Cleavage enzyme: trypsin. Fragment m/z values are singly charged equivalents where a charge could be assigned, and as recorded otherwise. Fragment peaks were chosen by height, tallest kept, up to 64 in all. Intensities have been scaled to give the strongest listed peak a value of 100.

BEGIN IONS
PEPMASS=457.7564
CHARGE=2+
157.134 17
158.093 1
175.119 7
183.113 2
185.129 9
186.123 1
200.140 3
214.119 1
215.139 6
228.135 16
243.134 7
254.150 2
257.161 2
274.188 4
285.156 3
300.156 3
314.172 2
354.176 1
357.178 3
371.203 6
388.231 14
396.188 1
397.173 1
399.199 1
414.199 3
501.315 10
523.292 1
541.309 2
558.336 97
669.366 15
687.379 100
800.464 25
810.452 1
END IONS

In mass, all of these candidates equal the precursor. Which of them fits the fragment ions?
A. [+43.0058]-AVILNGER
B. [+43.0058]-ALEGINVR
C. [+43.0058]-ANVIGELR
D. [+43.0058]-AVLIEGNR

Candidate B: [+43.0058]-ALEGINVR. Matched b and y fragment ions: 3 for A, 10 for B, 2 for C and 3 for D.

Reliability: 0.85
Assigned peaks: {"175.119": "y1", "274.188": "y2", "388.231": "y3", "501.315": "y4", "558.336": "y5", "687.379": "y6", "800.464": "y7", "228.135": "b2", "357.178": "b3", "414.199": "b4", "158.093": "y1-NH3", "257.161": "y2-NH3", "371.203": "y3-NH3", "541.309": "y5-NH3", "669.366": "y6-H2O", "396.188": "b4-H2O", "200.140": "a2", "186.123": "internal-NV-CO", "214.119": "internal-NV", "215.139": "internal-LE-CO", "243.134": "internal-LE", "285.156": "internal-GIN", "300.156": "internal-LEG"}